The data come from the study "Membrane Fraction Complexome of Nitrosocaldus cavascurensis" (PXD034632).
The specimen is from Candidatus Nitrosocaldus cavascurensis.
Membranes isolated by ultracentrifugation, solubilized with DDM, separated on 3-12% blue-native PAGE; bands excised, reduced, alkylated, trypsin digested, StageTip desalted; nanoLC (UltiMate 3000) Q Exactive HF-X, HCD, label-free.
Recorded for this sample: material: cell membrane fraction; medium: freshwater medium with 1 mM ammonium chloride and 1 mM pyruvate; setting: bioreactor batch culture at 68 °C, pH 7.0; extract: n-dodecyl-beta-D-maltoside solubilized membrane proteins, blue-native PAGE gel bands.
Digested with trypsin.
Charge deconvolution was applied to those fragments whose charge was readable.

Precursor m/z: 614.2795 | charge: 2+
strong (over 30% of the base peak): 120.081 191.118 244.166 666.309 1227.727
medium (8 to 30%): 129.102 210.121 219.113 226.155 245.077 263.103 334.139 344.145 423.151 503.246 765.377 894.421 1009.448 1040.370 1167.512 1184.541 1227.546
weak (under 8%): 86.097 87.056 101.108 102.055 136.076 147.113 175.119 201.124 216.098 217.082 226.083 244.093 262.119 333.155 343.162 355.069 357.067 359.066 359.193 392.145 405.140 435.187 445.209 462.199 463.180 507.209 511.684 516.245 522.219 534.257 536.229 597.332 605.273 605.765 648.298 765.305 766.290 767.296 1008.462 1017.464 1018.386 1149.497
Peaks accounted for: 147.113 -> y1, 244.166 -> y2, 359.193 -> y3, 503.246 -> y5, 666.309 -> y6, 765.377 -> y7, 894.421 -> y8, 1009.448 -> y9, 219.113 -> b2, 334.139 -> b3, 463.180 -> b4, 129.102 -> y1-H2O, 226.155 -> y2-H2O, 648.298 -> y6-H2O, 765.305 -> b7-NH3, 191.118 -> a2, 435.187 -> a4, 605.273 -> p-H2O^2, 605.765 -> p-NH3^2, 1227.546 -> p, 217.082 -> int(N[Deamidated]E-CO), 245.077 -> int(N[Deamidated]E), 263.103 -> int(FN[Deamidated]), 344.145 -> int(N[Deamidated]EV), 392.145 -> int(FN[Deamidated]E), 423.151 -> int(YGSD), 507.209 -> int(N[Deamidated]EVY), 101.108 -> Imm-K, 102.055 -> Imm-E, 120.081 -> Imm-F, 136.076 -> Imm-Y
Hits:
  AFN[Deamidated]EVYGSDPK: 99%
Elemental formula: C55H78N12O20
Calculated monoisotopic mass: 1226.5455 Da
Intensity explained: 71%
Backbone bonds with an ion: 8 of 10
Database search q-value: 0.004
From protein: Peptide/opine/nickel ABC uptake transporter, substrate-binding protein (NCAV_0776, A0A2K5AQR5)
Position in protein: 245-255
Taxon: Candidatus Nitrosocaldus
Measured neutral mass: 1226.544 Da
Order not fixed by the main ion series: A1-F2, G7-S8